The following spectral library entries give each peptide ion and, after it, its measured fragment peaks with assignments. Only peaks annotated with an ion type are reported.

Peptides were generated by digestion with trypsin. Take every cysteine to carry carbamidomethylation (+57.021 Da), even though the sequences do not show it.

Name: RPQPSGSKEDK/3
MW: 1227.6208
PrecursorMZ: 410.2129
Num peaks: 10
147.113 39 y1
191.616 39 b3++
262.140 94 y2
312.167 58 b6++
364.205 101 b3-H2O
382.216 311 b3
501.261 60 y4-H2O
663.341 189 y6
710.360 39 b7
1228.633 999 p
Conf.: 0.99